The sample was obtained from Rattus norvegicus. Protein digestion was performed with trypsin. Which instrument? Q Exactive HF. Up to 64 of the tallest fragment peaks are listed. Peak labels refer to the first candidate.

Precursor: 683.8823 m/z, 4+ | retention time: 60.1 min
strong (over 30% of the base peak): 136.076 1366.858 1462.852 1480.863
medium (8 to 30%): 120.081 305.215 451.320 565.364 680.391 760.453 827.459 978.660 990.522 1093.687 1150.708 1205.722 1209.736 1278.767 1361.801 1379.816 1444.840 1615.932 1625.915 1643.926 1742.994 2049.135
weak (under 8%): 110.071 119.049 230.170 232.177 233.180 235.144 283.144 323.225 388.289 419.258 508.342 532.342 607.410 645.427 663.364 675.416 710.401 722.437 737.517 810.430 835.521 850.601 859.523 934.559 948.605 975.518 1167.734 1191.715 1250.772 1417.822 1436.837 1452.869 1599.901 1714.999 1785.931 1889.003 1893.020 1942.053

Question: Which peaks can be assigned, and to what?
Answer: 451.320 -> y1 +K[TMTpro] | 565.364 -> y2 +N | 680.391 -> y3 +D | 827.459 -> y4 +F | 990.522 -> y5 +Y | 737.517 -> b1 +[TMTpro]-K[TMTpro] | 850.601 -> b2 +I | 978.660 -> b3 +Q | 1093.687 -> b4 +D | 1150.708 -> b5 +G | 1278.767 -> b6 +Q | 1379.816 -> b7 +T | 1480.863 -> b8 +T | 1643.926 -> b9 +Y | 1742.994 -> b10 +V | 663.364 -> y3-NH3 | 810.430 -> y4-NH3 | 1361.801 -> b7-H2O | 1462.852 -> b8-H2O | 1625.915 -> b9-H2O | 1250.772 -> a6 | 1452.869 -> a8 | 1615.932 -> a9 | 1714.999 -> a10 | 120.081 -> immonium F | 136.076 -> immonium Y | 305.215 -> intact tag

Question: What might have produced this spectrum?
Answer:
#1 [TMTpro]-K[TMTpro]IQDGQTTYVYFDNK[TMTpro], probability 99%
Looks chimeric with: [TMTpro]-NIIDVGK[TMTpro] (2+, m/z 683.93): 508.342 -> y2 | 532.342 -> b2 | 607.410 -> y3 | 645.427 -> b3 | 722.437 -> y4 | 760.453 -> b4 | 835.521 -> y5 | 859.523 -> b5 | 948.605 -> y6